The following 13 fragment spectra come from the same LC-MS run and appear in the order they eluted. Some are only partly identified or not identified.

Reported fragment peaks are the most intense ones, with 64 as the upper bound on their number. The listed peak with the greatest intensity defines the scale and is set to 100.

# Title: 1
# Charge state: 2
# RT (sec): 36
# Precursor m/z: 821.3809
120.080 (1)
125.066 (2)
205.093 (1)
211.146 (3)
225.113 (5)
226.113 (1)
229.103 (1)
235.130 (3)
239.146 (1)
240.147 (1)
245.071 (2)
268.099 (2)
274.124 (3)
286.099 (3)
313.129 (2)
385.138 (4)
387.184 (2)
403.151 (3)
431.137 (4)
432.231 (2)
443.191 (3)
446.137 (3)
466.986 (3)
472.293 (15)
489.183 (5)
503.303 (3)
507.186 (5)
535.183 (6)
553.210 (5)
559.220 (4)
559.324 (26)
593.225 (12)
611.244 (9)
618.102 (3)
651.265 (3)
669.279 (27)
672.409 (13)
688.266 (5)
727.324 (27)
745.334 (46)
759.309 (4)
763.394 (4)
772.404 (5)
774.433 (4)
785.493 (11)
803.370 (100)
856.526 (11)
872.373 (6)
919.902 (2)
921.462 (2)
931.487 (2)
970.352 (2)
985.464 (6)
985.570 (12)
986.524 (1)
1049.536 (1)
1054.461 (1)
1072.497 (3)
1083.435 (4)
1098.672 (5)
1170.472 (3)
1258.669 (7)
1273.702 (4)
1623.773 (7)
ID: S[Phospho]SEC[Carbamidomethyl]LEALLSPSIR (prob. 85%); else SS[Phospho]EC[Carbamidomethyl]LEALLSPSIR (prob. 15%)
The peaks do not settle the modification site.
Formula: C65H113N18O27PS
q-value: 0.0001
Order not shown by the fragments: S1-E3, P11-R14
Peak assignments (first sequence): 559.32 -> y5 | 472.29 -> y4 | 672.41 -> y6 | 985.57 -> y9 | 785.49 -> y7 | 856.53 -> y8 | 1258.67 -> y11 | 985.46 -> b9-H3PO4 | 872.37 -> b8-H3PO4 | 772.40 -> precursor-H3PO4++ | 1098.67 -> y10 | 688.27 -> b6-H3PO4 | 559.22 -> b5-H3PO4 | 1083.44 -> b9 | 759.31 -> b7-H3PO4 | 446.14 -> b4-H3PO4 | 286.10 -> b3-H3PO4 | 1170.47 -> b10 | 1072.50 -> b10-H3PO4 | 970.35 -> b8

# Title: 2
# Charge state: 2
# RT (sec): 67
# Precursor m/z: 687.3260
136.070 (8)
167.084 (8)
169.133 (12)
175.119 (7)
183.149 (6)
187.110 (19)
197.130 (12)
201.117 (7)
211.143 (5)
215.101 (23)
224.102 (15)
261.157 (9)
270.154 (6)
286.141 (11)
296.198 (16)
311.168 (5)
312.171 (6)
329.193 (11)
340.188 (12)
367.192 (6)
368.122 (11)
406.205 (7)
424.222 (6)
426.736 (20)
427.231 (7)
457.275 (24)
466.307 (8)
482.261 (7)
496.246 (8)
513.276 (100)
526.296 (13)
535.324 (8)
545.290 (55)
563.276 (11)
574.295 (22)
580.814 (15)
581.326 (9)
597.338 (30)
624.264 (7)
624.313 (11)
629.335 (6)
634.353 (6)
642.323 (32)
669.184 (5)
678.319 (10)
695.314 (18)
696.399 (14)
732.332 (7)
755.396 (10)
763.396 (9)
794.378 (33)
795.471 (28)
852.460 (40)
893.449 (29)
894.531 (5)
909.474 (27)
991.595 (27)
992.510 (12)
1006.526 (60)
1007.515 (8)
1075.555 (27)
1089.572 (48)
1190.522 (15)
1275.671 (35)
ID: SLS[Phospho]PGPIEPSPGR (prob. 85%); else S[Phospho]LSPGPIEPSPGR (prob. 15%)
The peaks do not settle the modification site.
Formula: C56H93N16O22P
Order not shown by the fragments: S1-S3, P9-S10, P11-G12
Peak assignments (first sequence): 513.28 -> y5 | 1006.53 -> y10 | 852.46 -> y8 | 642.32 -> y6 | 909.47 -> y9 | 1075.56 -> y11-H3PO4 | 426.74 -> y8++ | 340.19 -> internal PIE | 624.31 -> y6-H2O | 368.12 -> b3 | 329.19 -> y3 | 755.40 -> y7 | 678.32 -> precursor-H2O++ | 763.40 -> b8-H3PO4 | 496.25 -> y5-NH3 | 175.12 -> y1 | 732.33 -> b7 | 312.17 -> y3-NH3 | 634.35 -> b7-H3PO4 | 424.22 -> b5-H3PO4 | 367.19 -> b4-H3PO4

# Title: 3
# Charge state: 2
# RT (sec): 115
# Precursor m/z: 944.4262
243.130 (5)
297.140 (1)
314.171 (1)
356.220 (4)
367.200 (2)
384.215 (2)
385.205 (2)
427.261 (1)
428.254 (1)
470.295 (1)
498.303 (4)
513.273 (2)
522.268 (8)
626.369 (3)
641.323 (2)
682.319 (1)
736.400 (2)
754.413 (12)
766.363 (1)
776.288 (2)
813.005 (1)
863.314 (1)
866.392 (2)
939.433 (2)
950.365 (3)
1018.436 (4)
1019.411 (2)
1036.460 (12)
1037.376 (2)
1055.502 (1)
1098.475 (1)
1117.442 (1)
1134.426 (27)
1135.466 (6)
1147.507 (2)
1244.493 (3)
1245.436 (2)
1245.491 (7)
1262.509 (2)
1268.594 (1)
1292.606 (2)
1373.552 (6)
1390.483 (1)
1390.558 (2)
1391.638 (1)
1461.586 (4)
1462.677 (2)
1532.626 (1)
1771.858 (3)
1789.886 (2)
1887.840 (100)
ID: LELAAQQPSSSSS[Phospho]PSYR (prob. 80%); else LELAAQQPSSSS[Phospho]SPSYR (prob. 15%)
The peaks do not settle the modification site.
Peak assignments (first sequence): 1887.84 -> precursor | 1134.43 -> y10 | 754.41 -> b7 | 1036.46 -> y10-H3PO4 | 522.27 -> y4 | 1245.49 -> y11-NH3 | 1373.55 -> y12-NH3 | 243.13 -> b2 | 1461.59 -> y13 | 356.22 -> b3 | 1244.49 -> y11-H2O | 950.37 -> y8 | 385.21 -> internal ELAA | 776.29 -> y6 | 1037.38 -> y9 | 939.43 -> y9-H3PO4 | 736.40 -> b7-H2O | 1262.51 -> y11 | 1292.61 -> y12-H3PO4 | 1390.56 -> y12 | 314.17 -> internal ELA | 427.26 -> b4 | 682.32 -> y13-H3PO4++ | 863.31 -> y7 | 1117.44 -> y10-NH3 | 1268.59 -> b13-H3PO4 | 1532.63 -> y14

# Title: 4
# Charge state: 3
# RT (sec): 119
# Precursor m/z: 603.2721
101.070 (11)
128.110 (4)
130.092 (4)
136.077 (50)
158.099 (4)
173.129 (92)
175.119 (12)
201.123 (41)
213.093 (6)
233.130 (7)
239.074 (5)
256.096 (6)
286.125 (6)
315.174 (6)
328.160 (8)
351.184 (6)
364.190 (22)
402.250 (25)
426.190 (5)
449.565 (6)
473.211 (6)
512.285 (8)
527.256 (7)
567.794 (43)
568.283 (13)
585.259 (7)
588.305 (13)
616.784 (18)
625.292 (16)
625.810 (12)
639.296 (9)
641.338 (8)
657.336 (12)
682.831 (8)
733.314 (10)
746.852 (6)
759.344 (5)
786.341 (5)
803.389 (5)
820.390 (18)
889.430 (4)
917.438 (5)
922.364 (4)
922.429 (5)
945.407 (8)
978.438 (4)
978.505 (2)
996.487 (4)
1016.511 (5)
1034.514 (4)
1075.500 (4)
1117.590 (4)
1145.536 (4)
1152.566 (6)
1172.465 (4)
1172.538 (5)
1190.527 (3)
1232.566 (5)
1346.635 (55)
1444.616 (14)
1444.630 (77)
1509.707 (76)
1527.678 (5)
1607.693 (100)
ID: TVYPDTGRYS[Phospho]GELNR (prob. 98%)
Formula: C74H115N22O29P
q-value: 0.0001
Order not shown by the fragments: T1-V2, P4-D5, T6-Y9, G11-E12, L13-N14
Peak assignments: 1607.69 -> y13 | 173.13 -> a2 | 1509.71 -> y13-H3PO4 | 1346.64 -> y12-H3PO4 | 136.08 -> immonium Y | 567.79 -> y10-H3PO4++ | 201.12 -> b2 | 402.25 -> y3 | 364.19 -> b3 | 820.39 -> y7-H3PO4 | 616.78 -> y10++ | 625.29 -> y11-H3PO4++ | 1444.62 -> y12 | 588.31 -> y5 | 175.12 -> y1 | 657.34 -> y6-H3PO4 | 527.26 -> b9++ | 1232.57 -> y10

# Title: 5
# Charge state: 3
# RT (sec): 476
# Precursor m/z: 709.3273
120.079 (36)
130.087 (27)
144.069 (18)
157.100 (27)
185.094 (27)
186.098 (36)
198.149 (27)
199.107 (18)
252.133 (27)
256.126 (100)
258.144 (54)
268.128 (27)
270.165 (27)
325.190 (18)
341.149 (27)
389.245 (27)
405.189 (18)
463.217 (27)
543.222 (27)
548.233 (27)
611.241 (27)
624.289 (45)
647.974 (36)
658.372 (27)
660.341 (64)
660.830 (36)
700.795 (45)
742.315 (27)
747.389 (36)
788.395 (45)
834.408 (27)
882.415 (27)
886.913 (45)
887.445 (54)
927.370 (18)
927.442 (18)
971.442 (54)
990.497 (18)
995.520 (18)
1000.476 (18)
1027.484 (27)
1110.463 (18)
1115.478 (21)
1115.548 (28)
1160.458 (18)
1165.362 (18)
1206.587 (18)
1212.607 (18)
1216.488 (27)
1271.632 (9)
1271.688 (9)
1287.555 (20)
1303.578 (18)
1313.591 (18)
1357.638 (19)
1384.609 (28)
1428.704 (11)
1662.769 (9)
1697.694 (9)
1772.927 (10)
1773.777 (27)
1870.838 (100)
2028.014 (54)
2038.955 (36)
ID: SPAPT[Phospho]ADSTERSVASEALEK (prob. 50%); else SPAPTADS[Phospho]TERSVASEALEK (prob. 30%)
The peaks do not settle the modification site.
Peak assignments (first sequence): 1870.84 -> y17 | 256.13 -> b3 | 660.34 -> y12++ | 971.44 -> y18++ | 258.14 -> y2-H2O | 624.29 -> y17+++ | 747.39 -> y7 | 2038.96 -> y19 | 130.09 -> y1-NH3 | 157.10 -> a2 | 185.09 -> b2 | 389.25 -> y3 | 1773.78 -> y16

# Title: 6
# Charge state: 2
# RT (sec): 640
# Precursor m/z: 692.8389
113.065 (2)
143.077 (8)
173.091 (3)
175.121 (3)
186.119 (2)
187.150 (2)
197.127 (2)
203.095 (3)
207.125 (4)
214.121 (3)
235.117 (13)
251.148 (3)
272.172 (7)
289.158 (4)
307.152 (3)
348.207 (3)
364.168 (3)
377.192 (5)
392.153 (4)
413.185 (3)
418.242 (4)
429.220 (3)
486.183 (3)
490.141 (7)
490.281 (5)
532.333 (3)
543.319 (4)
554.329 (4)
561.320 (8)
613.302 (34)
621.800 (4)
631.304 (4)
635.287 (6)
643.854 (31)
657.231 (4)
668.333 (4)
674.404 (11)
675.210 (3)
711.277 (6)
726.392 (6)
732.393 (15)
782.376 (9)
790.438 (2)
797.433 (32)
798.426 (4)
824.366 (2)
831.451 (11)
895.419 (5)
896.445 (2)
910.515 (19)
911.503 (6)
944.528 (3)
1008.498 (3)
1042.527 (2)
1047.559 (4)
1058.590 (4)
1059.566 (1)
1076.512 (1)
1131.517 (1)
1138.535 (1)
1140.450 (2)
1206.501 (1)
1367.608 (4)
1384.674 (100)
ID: AAPHLALPSAS[Phospho]GGR (prob. 60%); else AAPHLALPS[Phospho]ASGGR (prob. 40%)
The peaks do not settle the modification site.
Peak assignments (first sequence): 1384.67 -> precursor | 613.30 -> y7-H3PO4 | 797.43 -> y9-H3PO4 | 643.85 -> precursor-H3PO4++ | 910.52 -> y10-H3PO4 | 674.40 -> b7 | 561.32 -> b6 | 711.28 -> y7 | 911.50 -> b10-H2O | 726.39 -> y8-H3PO4 | 895.42 -> y9 | 377.19 -> b4 | 490.28 -> b5 | 289.16 -> y3 | 621.80 -> y12++ | 1047.56 -> y11-H3PO4 | 1008.50 -> y10 | 175.12 -> y1 | 307.15 -> y7-H3PO4++ | 348.21 -> internal PHL | 429.22 -> y5-H3PO4 | 824.37 -> y8

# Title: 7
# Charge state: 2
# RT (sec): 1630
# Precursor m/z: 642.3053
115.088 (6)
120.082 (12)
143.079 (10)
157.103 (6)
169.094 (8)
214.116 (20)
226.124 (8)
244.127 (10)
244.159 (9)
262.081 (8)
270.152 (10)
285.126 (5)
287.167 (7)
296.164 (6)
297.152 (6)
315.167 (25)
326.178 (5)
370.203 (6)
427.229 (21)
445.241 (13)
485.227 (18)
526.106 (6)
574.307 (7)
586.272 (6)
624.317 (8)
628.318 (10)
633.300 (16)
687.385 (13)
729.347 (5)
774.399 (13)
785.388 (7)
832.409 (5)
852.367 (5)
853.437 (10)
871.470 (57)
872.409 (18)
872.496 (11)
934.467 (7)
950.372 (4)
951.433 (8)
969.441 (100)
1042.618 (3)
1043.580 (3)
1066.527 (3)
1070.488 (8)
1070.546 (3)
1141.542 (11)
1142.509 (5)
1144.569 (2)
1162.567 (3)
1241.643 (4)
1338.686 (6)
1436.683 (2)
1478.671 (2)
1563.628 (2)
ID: AAATPSLFGGS[Phospho]PK (prob. 98%)
Formula: C54H87N14O20P
Order not shown by the fragments: S6-K13
Peak assignments: 969.44 -> y9 | 871.47 -> y9-H3PO4 | 315.17 -> b4 | 427.23 -> y5-H3PO4 | 214.12 -> b3 | 485.23 -> y9++ | 872.41 -> y8 | 633.30 -> precursor-H2O++ | 774.40 -> y8-H3PO4 | 445.24 -> internal PSLF | 687.39 -> y7-H3PO4 | 120.08 -> immonium F | 1141.54 -> y11 | 244.13 -> internal AAT | 143.08 -> b2 | 1070.49 -> y10 | 951.43 -> y9-H2O | 574.31 -> y6-H3PO4 | 115.09 -> a2 | 297.15 -> b4-H2O | 370.20 -> y4-H3PO4

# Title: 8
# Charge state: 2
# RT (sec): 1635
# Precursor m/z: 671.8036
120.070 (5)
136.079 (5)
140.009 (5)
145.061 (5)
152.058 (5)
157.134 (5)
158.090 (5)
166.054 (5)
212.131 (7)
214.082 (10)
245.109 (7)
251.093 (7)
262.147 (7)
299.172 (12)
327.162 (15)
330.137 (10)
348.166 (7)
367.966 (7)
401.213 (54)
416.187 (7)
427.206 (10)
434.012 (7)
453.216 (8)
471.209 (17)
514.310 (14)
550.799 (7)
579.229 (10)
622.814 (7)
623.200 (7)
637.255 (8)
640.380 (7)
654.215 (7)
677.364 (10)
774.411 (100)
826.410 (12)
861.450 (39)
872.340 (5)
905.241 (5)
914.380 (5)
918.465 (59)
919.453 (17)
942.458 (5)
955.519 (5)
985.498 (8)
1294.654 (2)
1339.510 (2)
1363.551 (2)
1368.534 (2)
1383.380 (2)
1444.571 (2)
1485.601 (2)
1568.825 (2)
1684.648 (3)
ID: SGS[Phospho]LGSPYLPER (prob. 95%)
Formula: C55H88N15O22P
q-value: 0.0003
Order not shown by the fragments: S1-G2, S3-L4, Y8-L9, P10-R12
Peak assignments: 774.41 -> y6 | 918.47 -> y8 | 401.21 -> y3 | 861.45 -> y7 | 327.16 -> b4-H3PO4 | 214.08 -> b3-H3PO4 | 677.36 -> y5 | 622.81 -> precursor-H3PO4++ | 550.80 -> y10-H3PO4++ | 145.06 -> b2 | 158.09 -> y1-NH3

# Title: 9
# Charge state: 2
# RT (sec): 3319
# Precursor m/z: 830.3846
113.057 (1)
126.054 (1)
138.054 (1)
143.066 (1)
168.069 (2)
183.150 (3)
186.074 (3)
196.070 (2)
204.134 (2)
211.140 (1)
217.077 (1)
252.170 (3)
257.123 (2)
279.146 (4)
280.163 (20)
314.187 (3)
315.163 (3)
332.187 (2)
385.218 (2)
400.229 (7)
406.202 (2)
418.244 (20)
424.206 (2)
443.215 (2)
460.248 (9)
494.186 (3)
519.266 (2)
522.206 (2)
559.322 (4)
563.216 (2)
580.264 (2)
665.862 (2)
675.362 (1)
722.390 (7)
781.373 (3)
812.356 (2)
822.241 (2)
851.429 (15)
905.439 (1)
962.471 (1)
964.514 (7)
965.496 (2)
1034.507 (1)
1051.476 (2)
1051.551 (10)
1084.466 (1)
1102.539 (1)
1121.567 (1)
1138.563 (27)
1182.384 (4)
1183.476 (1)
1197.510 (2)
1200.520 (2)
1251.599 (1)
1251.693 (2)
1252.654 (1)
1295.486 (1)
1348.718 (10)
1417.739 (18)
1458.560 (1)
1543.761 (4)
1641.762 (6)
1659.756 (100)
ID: GSS[Phospho]PLSSIEYVQQGK (prob. 85%); else GS[Phospho]SPLSSIEYVQQGK (prob. 10%)
The peaks do not settle the modification site.
Formula: C68H111N18O28P
Order not shown by the fragments: G1-S3, P4-L5, G14-K15
Peak assignments (first sequence): 1138.56 -> y10 | 1417.74 -> y13-H3PO4 | 851.43 -> y7 | 1348.72 -> y12 | 1051.55 -> y9 | 460.25 -> y4 | 722.39 -> y6 | 964.51 -> y8 | 559.32 -> y5 | 315.16 -> y3-NH3 | 332.19 -> y3 | 1200.52 -> b11 | 204.13 -> y2 | 665.86 -> y12-H2O++ | 522.21 -> b5 | 406.20 -> internal IEY | 1102.54 -> b11-H3PO4 | 1121.57 -> y10-NH3 | 1034.51 -> y9-NH3

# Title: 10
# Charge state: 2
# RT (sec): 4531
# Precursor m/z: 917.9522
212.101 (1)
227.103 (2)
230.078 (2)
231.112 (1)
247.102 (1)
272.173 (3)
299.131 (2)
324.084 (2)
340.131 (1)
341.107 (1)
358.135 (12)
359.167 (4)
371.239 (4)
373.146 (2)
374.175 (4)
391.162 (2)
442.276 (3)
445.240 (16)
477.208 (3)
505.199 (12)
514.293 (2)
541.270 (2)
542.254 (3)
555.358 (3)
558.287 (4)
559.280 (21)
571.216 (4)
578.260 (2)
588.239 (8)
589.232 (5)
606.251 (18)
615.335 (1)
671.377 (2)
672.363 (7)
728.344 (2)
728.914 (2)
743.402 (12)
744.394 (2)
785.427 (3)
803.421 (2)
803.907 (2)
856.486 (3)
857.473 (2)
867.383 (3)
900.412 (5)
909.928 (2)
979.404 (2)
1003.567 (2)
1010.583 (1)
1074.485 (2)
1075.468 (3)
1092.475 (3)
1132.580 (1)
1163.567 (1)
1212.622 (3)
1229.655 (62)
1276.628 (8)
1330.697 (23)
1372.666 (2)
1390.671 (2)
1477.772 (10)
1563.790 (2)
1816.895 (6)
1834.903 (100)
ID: NDQFTPEFIAINPNSK (prob. 99%)
Formula: C82H123N21O27
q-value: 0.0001
Order not shown by the fragments: N1-D2, P13-K16
Peak assignments: 1834.90 -> precursor | 1229.66 -> y11 | 1330.70 -> y12 | 559.28 -> y5 | 606.25 -> b5 | 445.24 -> y4 | 358.14 -> b3 | 743.40 -> y7 | 505.20 -> b4 | 1477.77 -> y13 | 588.24 -> b5-H2O | 1276.63 -> b11 | 672.36 -> y6 | 589.23 -> b5-NH3 | 558.29 -> y10-NH3++ | 542.25 -> y5-NH3 | 477.21 -> a4 | 856.49 -> y8 | 1075.47 -> b9-NH3 | 1212.62 -> y11-NH3 | 1390.67 -> b12 | 1003.57 -> y9 | 578.26 -> a5 | 1372.67 -> b12-H2O | 979.40 -> b8 | 227.10 -> internal PE | 541.27 -> y5-H2O | 391.16 -> internal DQF | 803.42 -> y14++ | 230.08 -> b2 | 671.38 -> internal PEFIAI | 1074.49 -> b9-H2O | 341.11 -> b3-NH3 | 212.10 -> internal NP | 340.13 -> b3-H2O | 615.34 -> y11++ | 1132.58 -> y10

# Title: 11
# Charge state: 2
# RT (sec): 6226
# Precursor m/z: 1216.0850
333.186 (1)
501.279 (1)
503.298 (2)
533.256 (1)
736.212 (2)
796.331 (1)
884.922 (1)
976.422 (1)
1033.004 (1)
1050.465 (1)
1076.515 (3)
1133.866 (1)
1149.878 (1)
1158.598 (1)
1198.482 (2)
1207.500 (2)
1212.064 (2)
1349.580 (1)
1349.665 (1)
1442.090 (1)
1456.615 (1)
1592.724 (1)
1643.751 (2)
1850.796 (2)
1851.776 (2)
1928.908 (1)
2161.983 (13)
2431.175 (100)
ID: GLVPLTGSNNESWC[Carbamidomethyl]QGLDGLASR (prob. 90%)
Formula: C102H163N31O36S
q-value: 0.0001
Order not shown by the fragments: G1-V3, P4-L5, G7-N9, N10-W13, C14-Q15, G16-D18, G19-L20, A21-R23
Peak assignments: 2431.18 -> precursor | 2161.98 -> y20 | 1076.52 -> y10 | 503.30 -> y5 | 1643.75 -> b15 | 1850.80 -> y17 | 333.19 -> y3 | 1592.72 -> y14 | 1928.91 -> b18 | 976.42 -> y18++

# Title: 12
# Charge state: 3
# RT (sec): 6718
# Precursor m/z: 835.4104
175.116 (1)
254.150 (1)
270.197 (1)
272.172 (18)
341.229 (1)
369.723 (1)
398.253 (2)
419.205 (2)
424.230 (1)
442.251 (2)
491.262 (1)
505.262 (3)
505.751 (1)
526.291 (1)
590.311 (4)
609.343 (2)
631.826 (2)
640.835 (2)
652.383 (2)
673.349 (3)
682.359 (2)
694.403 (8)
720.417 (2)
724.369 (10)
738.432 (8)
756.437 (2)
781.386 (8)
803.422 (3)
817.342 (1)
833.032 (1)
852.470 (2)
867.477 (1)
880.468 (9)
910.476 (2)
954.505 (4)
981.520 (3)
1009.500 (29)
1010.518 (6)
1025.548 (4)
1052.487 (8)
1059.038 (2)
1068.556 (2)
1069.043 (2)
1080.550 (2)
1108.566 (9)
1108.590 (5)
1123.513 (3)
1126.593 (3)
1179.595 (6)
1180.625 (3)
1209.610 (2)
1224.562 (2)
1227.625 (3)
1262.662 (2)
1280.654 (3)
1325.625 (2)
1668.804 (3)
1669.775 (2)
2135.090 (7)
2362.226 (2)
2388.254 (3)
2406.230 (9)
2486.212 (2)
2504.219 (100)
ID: RLAGPNDGVEVATTASEPAKTS[Phospho]PR (prob. 90%); else RLAGPNDGVEVATTASEPAKT[Phospho]SPR (prob. 5%)
The peaks do not settle the modification site.
Formula: C101H171N32O40P
Order not shown by the fragments: R1-L2, P5-N6, S16-E17, P18-S22
Peak assignments (first sequence): 2504.22 -> precursor | 1009.50 -> b10 | 272.17 -> y2 | 724.37 -> b7 | 880.47 -> b9 | 1108.57 -> b11 | 1052.49 -> y9 | 781.39 -> b8 | 738.43 -> y7-H3PO4 | 2135.09 -> b22-H3PO4 | 1179.60 -> b12 | 954.51 -> y9-H3PO4 | 590.31 -> b12++ | 1025.55 -> y10-H3PO4 | 1668.80 -> b17 | 505.26 -> b10++ | 1123.51 -> y10 | 1126.59 -> y11-H3PO4 | 1227.63 -> y12-H3PO4 | 1280.65 -> b13 | 1224.56 -> y11 | 1262.66 -> b13-H2O | 398.25 -> b4 | 852.47 -> a9 | 640.84 -> b13++ | 682.36 -> b14-H2O++ | 1325.63 -> y12 | 1069.04 -> y22-H3PO4++ | 631.83 -> b13-H2O++ | 609.34 -> b6 | 867.48 -> y8-H3PO4 | 175.12 -> y1 | 270.20 -> b2 | 341.23 -> b3 | 369.72 -> y7-H3PO4++

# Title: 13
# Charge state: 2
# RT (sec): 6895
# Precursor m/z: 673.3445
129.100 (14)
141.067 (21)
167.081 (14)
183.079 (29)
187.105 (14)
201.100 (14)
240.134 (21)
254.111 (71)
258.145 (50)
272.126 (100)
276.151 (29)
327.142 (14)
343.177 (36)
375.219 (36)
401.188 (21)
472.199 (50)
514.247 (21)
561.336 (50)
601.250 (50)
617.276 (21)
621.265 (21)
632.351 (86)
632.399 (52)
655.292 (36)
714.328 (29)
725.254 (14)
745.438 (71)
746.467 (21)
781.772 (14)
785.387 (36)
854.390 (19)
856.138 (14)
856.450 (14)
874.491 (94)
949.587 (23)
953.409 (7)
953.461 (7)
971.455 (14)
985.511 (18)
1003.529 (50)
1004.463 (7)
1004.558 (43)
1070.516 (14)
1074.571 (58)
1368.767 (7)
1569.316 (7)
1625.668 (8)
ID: [Acetyl]-ASAAEELASVVEK (prob. 99%)
Formula: C57H96N14O23
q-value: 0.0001
Order not shown by the fragments: A1-A3, A8-V10, E12-K13
Peak assignments: 272.13 -> b3 | 874.49 -> y8 | 632.35 -> y6 | 254.11 -> b3-H2O | 745.44 -> y7 | 1074.57 -> y10 | 472.20 -> b5 | 601.25 -> b6 | 1003.53 -> y9 | 258.15 -> y2-H2O | 375.22 -> y3 | 183.08 -> b2-H2O | 276.15 -> y2 | 714.33 -> b7 | 854.39 -> b9-H2O | 985.51 -> y9-H2O | 129.10 -> y1-H2O | 187.11 -> internal SV | 971.46 -> b10 | 1070.52 -> b11 | 953.46 -> b10-H2O

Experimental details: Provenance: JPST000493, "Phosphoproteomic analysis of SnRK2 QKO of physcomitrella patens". Phosphopeptide analysis by LC-MS/MS on a TripleTOF 5600; identification with Mascot and label-free quantification with Skyline. Conditions of this sample: organism: Physcomitrella patens. Digestion of the proteins employed trypsin. MS instrument: TripleTOF 5600.